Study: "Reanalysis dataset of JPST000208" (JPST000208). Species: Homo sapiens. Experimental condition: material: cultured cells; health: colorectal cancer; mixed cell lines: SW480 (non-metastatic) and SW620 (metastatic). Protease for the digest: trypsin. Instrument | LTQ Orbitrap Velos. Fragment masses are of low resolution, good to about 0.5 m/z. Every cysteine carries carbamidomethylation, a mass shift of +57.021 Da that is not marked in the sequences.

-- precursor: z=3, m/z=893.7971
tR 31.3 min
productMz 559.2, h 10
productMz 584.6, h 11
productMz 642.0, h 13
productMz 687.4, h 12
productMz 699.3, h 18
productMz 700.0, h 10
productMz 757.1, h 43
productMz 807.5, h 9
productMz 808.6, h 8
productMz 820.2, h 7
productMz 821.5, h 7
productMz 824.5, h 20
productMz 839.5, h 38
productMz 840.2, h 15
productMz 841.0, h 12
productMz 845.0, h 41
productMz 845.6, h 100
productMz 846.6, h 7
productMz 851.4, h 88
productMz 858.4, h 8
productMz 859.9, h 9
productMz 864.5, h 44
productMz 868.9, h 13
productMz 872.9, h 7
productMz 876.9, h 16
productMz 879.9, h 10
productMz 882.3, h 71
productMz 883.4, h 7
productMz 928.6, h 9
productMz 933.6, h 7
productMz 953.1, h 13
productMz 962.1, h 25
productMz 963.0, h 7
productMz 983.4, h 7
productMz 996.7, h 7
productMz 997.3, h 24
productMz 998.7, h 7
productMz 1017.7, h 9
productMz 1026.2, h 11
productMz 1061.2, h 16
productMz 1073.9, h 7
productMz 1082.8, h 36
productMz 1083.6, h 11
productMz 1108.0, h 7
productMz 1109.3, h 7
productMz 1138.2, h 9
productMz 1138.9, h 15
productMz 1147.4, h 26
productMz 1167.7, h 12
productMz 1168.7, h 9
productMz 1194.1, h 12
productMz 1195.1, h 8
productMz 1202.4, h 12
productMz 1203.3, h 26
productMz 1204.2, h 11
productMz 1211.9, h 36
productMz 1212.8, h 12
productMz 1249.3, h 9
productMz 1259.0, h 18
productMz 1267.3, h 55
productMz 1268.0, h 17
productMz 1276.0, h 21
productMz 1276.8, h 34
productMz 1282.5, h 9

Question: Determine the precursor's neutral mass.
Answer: 2678.369 Da, found by subtracting 1.00728 from the m/z and multiplying the difference by 3.

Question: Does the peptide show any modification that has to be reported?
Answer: No, there is none to report.

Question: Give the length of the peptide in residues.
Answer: It contains 24 residues.

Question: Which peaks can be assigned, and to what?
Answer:
ion	m/z
y5	559.2
y6	687.4
y12++ or b13++	699.3
b14++	757.1
y7-NH3 or b22+++	807.5
b15++	821.5
y7	824.5
y23+++	851.4
b17++	928.6
y17++	933.6
y18++	962.1
b18++	997.3
b9	998.7
y19++	1026.2
b19++	1061.2
y20++	1082.8
b20-H2O++	1109.3
y21++	1147.4
y10	1167.7
y10 M+1	1168.7
y22++	1211.9
b23++	1267.3

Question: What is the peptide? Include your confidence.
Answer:
1) KEEELQGALARGDDETLHKNNALK | confident, 99%